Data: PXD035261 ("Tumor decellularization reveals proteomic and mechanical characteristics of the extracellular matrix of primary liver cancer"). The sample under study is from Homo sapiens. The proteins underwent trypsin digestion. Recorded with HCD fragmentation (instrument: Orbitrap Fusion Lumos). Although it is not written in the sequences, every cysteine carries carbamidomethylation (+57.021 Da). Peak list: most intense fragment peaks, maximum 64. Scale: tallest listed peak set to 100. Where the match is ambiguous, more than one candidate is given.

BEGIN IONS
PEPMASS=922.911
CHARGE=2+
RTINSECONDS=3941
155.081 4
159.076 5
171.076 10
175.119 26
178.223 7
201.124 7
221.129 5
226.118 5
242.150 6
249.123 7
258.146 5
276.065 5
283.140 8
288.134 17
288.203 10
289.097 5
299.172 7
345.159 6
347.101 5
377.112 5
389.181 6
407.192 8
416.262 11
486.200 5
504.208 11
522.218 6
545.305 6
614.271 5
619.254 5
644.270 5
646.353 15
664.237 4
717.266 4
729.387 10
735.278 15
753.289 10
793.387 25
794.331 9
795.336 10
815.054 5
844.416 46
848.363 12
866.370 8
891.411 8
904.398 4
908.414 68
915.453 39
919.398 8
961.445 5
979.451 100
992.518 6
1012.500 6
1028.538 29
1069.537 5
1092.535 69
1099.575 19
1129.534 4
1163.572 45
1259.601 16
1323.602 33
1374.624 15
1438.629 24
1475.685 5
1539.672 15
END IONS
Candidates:
1) GTFTDCALAN[Deamidated]M[Oxidation]TEQIR - 0.99
Formula: C75H121N21O29S2; Calculated monoisotopic mass: 1843.8081 Da; Backbone bonds with an ion: 14 of 15; Species: Homo sapiens; Order not fixed by the main ion series: G1-T2
Annotated peaks: 159.076 (b2) | 175.119 (y1) | 221.129 (internal TF-CO) | 242.150 (internal QI) | 249.123 (internal TF) | 276.065 (internal DC) | 288.134 (b3-H2O) | 288.203 (y2) | 345.159 (internal CAL) | 347.101 (internal DCA) | 377.112 (internal TDC) | 389.181 (b4-H2O) | 407.192 (b4) | 416.262 (y3) | 504.208 (b5-H2O) | 522.218 (b5) | 545.305 (y4) | 646.353 (y5) | 664.237 (b6-H2O) | 729.387 (y6-CH4SO) | 735.278 (b7-H2O) | 753.289 (b7) | 793.387 (y6) | 844.416 (y7-CH4SO) | 848.363 (b8-H2O) | 866.370 (b8) | 908.414 (y7) | 915.453 (y8-CH4SO) | 919.398 (b9-H2O) | 961.445 (y8-H2O) | 979.451 (y8) | 1028.538 (y9-CH4SO) | 1092.535 (y9) | 1099.575 (y10-CH4SO) | 1163.572 (y10) | 1259.601 (y11-CH4SO) | 1323.602 (y11) | 1374.624 (y12-CH4SO) | 1438.629 (y12) | 1475.685 (y13-CH4SO) | 1539.672 (y13)